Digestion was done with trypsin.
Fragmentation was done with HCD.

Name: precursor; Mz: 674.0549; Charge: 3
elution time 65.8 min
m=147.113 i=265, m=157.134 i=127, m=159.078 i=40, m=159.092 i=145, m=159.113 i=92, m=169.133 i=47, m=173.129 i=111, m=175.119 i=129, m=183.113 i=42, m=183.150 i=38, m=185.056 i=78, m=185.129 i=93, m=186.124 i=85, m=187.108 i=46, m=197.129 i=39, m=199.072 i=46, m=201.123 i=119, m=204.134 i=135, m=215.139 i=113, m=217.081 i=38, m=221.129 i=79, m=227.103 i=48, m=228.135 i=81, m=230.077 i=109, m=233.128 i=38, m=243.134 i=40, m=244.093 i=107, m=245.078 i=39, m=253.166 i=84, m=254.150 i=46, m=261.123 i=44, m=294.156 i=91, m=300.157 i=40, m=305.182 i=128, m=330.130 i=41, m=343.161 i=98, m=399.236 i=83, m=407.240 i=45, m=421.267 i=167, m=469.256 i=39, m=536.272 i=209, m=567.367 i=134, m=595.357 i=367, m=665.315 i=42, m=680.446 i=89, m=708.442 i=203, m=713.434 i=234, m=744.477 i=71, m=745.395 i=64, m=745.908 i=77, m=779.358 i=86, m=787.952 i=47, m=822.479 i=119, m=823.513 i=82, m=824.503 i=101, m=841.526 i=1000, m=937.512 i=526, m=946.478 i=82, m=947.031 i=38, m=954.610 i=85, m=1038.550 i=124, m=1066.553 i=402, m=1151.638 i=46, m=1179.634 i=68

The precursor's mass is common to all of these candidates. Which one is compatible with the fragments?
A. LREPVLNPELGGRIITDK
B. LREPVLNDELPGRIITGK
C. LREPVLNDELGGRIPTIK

B = LREPVLNDELPGRIITGK. Matched b and y ions stand at 6 for A, 15 for B and 12 for C.

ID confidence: 0.99
Explained peaks: 147.113 (y1); 159.078 (internal TG); 169.133 (internal PV-CO); 186.124 (y2-H2O); 187.108 (y2-NH3); 197.129 (internal PV); 201.123 (y4-NH3++); 204.134 (y2); 215.139 (internal IT); 217.081 (internal DE-CO); 227.103 (internal EP); 228.135 (internal LN); 230.077 (internal ND); 243.134 (internal EL); 245.078 (internal DE); 253.166 (b2-NH3); 305.182 (y3); 343.161 (internal LND); 399.236 (b3); 421.267 (y8++); 469.256 (b8++); 595.357 (b5); 680.446 (a6); 708.442 (b6); 744.477 (y7); 822.479 (b7); 823.513 (y8-H2O); 824.503 (y8-NH3); 841.526 (y8); 937.512 (b8); 954.610 (y9); 1066.553 (b9); 1151.638 (a10); 1179.634 (b10)